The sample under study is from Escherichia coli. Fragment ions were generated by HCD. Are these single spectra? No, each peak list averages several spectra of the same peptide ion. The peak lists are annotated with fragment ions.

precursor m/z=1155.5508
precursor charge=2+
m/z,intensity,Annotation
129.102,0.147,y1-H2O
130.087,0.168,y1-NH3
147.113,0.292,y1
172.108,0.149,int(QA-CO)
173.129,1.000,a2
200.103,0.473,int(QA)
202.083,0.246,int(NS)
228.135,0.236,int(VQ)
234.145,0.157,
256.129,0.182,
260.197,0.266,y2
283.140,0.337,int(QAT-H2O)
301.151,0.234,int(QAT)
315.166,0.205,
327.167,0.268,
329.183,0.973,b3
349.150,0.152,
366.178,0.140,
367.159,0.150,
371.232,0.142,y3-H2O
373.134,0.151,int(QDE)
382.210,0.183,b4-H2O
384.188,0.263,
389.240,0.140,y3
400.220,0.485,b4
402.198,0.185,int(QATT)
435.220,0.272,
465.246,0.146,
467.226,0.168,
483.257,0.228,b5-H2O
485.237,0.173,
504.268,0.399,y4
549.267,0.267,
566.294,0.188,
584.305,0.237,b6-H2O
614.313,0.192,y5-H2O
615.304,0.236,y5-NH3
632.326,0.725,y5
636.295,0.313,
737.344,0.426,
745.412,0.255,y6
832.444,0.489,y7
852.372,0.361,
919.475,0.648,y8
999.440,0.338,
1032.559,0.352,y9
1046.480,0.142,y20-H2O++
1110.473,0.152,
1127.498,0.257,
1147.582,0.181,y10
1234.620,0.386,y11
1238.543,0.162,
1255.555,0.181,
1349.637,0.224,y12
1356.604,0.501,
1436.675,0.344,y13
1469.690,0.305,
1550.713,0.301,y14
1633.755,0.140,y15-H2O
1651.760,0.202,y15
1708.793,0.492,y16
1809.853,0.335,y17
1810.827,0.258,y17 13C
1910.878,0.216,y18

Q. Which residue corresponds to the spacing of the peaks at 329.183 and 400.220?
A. The residue mass of alanine (A) is 71.037, which matches the gap of 71.037.

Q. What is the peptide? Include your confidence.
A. TVQATTGTNSDSDLSSIQDEIK
Posterior probability: 0.99

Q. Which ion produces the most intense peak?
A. Peak at m/z 173.129, assigned a2: the first 2 residues (TV), charge 1+, minus CO.

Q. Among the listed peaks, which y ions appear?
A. y1, y2, y3, y4, y5, y6, y7, y8, y9, y10, y11, y12, y13, y14, y15, y16, y17 and y18.